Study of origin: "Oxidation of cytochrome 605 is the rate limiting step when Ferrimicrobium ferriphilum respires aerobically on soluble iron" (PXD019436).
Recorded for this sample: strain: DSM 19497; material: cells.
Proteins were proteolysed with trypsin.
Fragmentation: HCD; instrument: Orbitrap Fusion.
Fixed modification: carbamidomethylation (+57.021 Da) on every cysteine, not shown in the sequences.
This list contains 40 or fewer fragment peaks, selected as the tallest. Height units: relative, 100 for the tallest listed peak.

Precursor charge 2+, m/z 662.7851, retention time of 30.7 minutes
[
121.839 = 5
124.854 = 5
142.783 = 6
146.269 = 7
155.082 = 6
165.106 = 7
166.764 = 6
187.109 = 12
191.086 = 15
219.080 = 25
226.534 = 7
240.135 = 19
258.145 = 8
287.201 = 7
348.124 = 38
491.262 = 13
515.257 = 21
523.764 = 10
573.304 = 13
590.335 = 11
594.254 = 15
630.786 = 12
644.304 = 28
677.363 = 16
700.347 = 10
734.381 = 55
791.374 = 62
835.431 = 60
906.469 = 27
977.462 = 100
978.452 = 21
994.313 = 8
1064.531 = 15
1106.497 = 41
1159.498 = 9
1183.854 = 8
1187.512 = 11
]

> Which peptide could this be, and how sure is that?
M(+15.99)AEWFEENPR
Assignment confidence: 99%
Not ruled out: none

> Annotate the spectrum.
| m/z | ion |
|---|---|
| 515.26 | y4+ |
| 644.30 | y5+ |
| 791.37 | y6+ |
| 977.46 | y7+ |
| 1106.50 | y8+ |
| 219.08 | b2+ |
| 348.12 | b3+ |
| 155.08 | b2-CH4SO+ |
| 191.09 | a2+ |
| 630.79 | precursor-CH4SO++ |